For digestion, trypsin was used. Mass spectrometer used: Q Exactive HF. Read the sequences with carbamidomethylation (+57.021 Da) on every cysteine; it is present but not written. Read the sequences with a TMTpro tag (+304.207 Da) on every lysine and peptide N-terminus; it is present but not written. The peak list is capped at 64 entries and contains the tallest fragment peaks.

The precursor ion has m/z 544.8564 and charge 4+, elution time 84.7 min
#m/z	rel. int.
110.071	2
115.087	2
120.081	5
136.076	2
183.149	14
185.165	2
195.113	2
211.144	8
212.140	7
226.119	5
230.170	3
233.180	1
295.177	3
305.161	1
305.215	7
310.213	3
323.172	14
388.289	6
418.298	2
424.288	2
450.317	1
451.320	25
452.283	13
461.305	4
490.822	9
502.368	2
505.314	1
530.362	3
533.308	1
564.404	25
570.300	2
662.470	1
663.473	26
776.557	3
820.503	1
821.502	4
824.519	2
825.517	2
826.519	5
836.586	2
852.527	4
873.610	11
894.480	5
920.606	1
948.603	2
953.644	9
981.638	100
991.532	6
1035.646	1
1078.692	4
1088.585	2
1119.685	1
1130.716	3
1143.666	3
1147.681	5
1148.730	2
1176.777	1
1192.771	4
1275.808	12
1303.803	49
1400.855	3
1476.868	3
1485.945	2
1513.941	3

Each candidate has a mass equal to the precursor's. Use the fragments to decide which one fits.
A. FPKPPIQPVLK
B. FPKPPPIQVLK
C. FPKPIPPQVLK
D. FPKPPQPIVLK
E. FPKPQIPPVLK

Answer: D (FPKPPQPIVLK). Series b and y, matched ions: 7 for A, 7 for B, 7 for C, 11 for D and 7 for E.

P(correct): 99%
Fragment matches:
m/z 451.320: y1
m/z 564.404: y2
m/z 663.473: y3
m/z 776.557: y4
m/z 873.610: y5
m/z 452.283: b1
m/z 981.638: b3
m/z 1078.692: b4
m/z 1303.803: b6
m/z 1400.855: b7
m/z 1513.941: b8
m/z 424.288: a1
m/z 953.644: a3
m/z 1275.808: a6
m/z 1485.945: a8
m/z 183.149: internal-PI-CO
m/z 195.113: internal-PP
m/z 211.144: internal-PI
m/z 226.119: internal-PQ
m/z 310.213: internal-PIV
m/z 323.172: internal-PPQ
m/z 502.368: internal-PK-CO
m/z 530.362: internal-PK
m/z 533.308: internal-PPQPI
m/z 852.527: internal-PKPPQ
m/z 120.081: imm(F)
m/z 305.215: tag ion